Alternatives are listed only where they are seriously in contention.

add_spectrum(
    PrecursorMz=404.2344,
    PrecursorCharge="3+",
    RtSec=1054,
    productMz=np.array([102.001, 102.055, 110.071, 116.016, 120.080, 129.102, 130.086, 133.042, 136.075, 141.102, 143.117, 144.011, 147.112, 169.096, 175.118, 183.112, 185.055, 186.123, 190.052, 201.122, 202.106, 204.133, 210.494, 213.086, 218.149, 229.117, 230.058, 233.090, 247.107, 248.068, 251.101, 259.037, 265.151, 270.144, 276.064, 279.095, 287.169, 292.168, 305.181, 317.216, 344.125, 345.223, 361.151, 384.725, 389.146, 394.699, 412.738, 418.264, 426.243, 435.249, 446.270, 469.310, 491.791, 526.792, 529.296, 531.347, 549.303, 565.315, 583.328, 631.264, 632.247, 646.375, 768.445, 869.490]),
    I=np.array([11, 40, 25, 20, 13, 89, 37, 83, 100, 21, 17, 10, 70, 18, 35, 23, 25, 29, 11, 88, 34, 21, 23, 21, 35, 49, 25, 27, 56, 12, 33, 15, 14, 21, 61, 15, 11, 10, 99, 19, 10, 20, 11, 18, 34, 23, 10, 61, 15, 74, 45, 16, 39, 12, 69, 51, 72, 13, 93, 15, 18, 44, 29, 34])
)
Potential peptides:
1. LDITK[+57.0215]HTGIR (prob. 0.90)
Monoisotopic mass: 1209.6830 Da; Error: -1.3 ppm; Matched intensity: 30%; Bond coverage: 8 of 9; Protein match: ZP domain-containing protein-like (LOC116286477, A0A6P8H8V9); Measured neutral mass: 1209.681 Da; Order not shown by the fragments: G8-I9
Fragment ions:
y(1) +R	175.118
y(3) +GI	345.223
y(4) +T	446.270
y(5) +H	583.328
y(5)^2	292.168
y(6) +K[+57.0215]	768.445
y(6)^2	384.725
y(7) +T	869.490
y(7)^2	435.249
y(8)^2 +I	491.791
y(9)^2 +D	549.303
b(2) +LD	229.117
y(5)-H2O	565.315
y(7)-H2O^2	426.243
a(2)	201.122
imm(H)	110.071

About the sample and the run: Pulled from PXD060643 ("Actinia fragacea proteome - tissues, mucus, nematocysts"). In terms of species, the sample is from Actinia fragacea. Sample details: extract: SDT buffer protein extract, trypsin digest. The digestion used trypsin. Recorded with HCD fragmentation (instrument: Q Exactive HF).